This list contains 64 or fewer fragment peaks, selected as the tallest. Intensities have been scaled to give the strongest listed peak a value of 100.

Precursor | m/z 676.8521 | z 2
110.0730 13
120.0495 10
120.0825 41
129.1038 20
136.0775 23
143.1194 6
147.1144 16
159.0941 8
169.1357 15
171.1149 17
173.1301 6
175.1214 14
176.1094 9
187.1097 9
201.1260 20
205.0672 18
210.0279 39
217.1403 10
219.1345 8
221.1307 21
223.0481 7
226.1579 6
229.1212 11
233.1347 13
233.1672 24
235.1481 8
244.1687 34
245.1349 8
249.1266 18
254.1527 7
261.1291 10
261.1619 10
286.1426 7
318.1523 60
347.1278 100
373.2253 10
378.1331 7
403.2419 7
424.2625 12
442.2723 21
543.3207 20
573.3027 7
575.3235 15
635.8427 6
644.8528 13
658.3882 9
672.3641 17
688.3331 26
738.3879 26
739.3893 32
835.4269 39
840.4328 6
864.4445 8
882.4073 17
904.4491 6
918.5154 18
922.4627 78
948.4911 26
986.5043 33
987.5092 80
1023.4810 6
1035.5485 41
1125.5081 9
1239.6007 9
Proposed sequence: LGM[+15.9949]LSYETPTPK 99%
Molecular formula: C60H97N13O20S
Explained intensity: 36%
Source protein: Accessory Sec system protein Asp3 (asp3, A0AB35FZ26)
Residues whose order the peaks leave open: P9-T10
Fragment matches:
- 129.1038: y1-H2O
- 136.0775: Y immonium
- 143.1194: a2
- 147.1144: y1
- 171.1149: b2
- 226.1579: y2-H2O
- 244.1687: y2
- 254.1527: b3-CH4SO
- 318.1523: b3
- 424.2625: y4-H2O
- 442.2723: y4
- 543.3207: y5
- 644.8528: prec-CH4SO^2+
- 672.3641: y6
- 835.4269: y7
- 904.4491: y8-H2O
- 922.4627: y8
- 1035.5485: y9
- 1239.6007: y11

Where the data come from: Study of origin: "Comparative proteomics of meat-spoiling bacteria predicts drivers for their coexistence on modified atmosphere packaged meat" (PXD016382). Experimental condition: material: bacterial cells; medium: meat simulation medium; time: exponential growth phase. The proteins had been digested by trypsin. Measured on Q Exactive HF-X (HCD).